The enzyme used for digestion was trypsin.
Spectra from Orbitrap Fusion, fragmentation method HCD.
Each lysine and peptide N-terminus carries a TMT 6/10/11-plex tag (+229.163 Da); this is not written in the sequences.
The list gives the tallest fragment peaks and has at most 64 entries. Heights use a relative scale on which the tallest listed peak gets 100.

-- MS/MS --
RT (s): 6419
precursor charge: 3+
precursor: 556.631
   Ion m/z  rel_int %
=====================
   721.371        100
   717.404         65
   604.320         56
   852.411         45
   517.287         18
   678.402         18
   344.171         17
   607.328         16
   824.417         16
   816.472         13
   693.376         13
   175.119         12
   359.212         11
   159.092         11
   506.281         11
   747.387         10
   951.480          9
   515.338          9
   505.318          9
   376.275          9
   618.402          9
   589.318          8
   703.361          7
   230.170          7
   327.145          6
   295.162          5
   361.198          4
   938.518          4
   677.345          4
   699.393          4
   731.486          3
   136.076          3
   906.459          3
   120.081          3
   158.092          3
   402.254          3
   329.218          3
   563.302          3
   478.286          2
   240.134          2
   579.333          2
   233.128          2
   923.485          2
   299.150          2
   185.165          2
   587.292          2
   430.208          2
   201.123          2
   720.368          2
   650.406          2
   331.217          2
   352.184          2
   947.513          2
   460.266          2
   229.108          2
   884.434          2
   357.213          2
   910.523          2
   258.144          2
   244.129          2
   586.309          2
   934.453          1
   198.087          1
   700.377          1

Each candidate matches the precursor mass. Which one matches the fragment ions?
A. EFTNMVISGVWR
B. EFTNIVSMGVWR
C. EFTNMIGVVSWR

A
Matched b and y ions per candidate: 14 for A, 9 for B and 9 for C.

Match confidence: very high
Interpreted peaks:
175.12 → y1
361.20 → y2
460.27 → y3
517.29 → y4
604.32 → y5
717.40 → y6
816.47 → y7
947.51 → y8
359.21 → b1
506.28 → b2
607.33 → b3
721.37 → b4
852.41 → b5
951.48 → b6
158.09 → y1-NH3
344.17 → y2-NH3
586.31 → y5-H2O
587.29 → y5-NH3
699.39 → y6-H2O
700.38 → y6-NH3
589.32 → b3-H2O
703.36 → b4-H2O
934.45 → b6-NH3
331.22 → a1
478.29 → a2
579.33 → a3
693.38 → a4
824.42 → a5
923.49 → a6
201.12 → internal IS
240.13 → internal ISG-H2O
244.13 → internal SGV
258.14 → internal ISG
357.21 → internal VISG
430.21 → internal SGVW
120.08 → imm. F
159.09 → imm. W
230.17 → whole tag